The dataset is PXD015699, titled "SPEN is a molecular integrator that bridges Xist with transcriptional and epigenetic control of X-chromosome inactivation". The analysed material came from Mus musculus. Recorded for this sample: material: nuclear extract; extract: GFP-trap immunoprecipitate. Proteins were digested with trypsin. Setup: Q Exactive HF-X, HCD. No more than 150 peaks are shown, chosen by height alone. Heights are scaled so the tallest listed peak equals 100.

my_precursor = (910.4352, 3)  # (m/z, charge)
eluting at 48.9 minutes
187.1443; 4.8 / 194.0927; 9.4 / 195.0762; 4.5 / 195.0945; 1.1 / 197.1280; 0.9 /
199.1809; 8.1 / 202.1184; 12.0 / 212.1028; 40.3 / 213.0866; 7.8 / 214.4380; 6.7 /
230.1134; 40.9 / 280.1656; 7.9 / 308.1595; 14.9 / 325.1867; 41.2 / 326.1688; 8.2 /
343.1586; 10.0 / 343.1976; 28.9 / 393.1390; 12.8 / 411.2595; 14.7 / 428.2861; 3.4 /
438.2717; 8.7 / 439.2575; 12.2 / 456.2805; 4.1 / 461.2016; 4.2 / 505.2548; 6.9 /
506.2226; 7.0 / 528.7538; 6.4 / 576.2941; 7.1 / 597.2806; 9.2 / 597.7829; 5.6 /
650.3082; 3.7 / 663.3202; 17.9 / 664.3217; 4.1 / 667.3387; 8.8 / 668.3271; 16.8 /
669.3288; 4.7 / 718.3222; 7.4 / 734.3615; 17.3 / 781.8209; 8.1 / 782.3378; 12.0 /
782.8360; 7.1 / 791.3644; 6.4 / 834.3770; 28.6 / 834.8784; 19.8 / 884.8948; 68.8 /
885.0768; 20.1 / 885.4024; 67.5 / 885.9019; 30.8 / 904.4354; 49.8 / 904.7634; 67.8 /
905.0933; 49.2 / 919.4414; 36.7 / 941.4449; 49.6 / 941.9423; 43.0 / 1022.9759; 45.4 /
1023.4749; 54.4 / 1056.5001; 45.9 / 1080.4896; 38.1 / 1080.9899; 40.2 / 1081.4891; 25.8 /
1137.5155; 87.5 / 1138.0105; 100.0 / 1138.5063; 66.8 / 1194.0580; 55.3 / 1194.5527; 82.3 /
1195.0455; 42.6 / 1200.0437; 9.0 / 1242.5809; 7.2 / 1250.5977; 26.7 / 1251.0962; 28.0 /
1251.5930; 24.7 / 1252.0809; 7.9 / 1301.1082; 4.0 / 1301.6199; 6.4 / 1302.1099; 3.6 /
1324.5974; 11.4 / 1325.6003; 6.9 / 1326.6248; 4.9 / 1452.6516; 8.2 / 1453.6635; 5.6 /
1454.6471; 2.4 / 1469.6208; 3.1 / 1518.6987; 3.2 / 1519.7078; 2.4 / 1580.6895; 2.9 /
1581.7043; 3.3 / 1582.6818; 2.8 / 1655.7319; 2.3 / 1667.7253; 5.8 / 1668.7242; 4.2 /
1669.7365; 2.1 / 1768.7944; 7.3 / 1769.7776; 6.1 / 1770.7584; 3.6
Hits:
- QTIINDYITSQQMHHNAASAMAQR, near certain
Modified residues: none | Matched intensity: 89% | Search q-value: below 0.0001 | Source protein: Nuclear receptor corepressor 2 (Ncor2, Q9WU42) | Position in protein: 1654-1677 | Order not shown by the fragments: S10-Q11, N16-A17, M21-R24
Peak identities: 1138.0105 y20 2+ isotope, 1137.5155 y20 2+, 1194.5527 y21 2+ isotope, 884.8948 y16 2+, 904.7634 p-H2O 3+ isotope, 885.4024 y16 2+ isotope, 1138.5063 y20 2+ 2nd isotope, 1194.0580 y21 2+, 1023.4749 y18 2+ isotope, 904.4354 p-H2O 3+, 941.4449 y17 2+, 905.0933 p-H2O 3+ 2nd isotope, 1056.5001 y10, 1022.9759 y18 2+, 941.9423 y17 2+ isotope, 1195.0455 y21 2+ 2nd isotope, 325.1867 b3-H2O, 230.1134 b2, 212.1028 b2-H2O, 1080.9899 y19 2+ isotope, 1080.4896 y19 2+, 919.4414 y9, 885.9019 y16 2+ 2nd isotope, 343.1976 b3, 834.3770 y15 2+, 1251.0962 y22 2+ isotope, 1250.5977 y22 2+, 1081.4891 y19 2+ 2nd isotope, 1251.5930 y22 2+ 2nd isotope, 834.8784 y15 2+ isotope, 663.3202 y6, 734.3615 y7, 668.3271 b6-NH3, 393.1390 int NDY, 439.2575 b4-NH3, 202.1184 a2, 1324.5974 y12, 343.1586 int IND, 597.2806 y11 2+, 667.3387 b6-H2O, 438.2717 b4-H2O, 326.1688 b3-NH3, 1452.6516 y13, 213.0866 b2-NH3, 718.3222 y13-NH3 2+, 1768.7944 y16, 576.2941 y5, 506.2226 int INDY, 1325.6003 y12 isotope, 505.2548 y4, 528.7538 y10 2+, 1301.6199 y23 2+ isotope, 597.7829 y11 2+ isotope, 1453.6635 y13 isotope, 669.3288 b6-NH3 isotope, 456.2805 b4, 664.3217 y6 isotope, 1301.1082 y23 2+, 428.2861 a4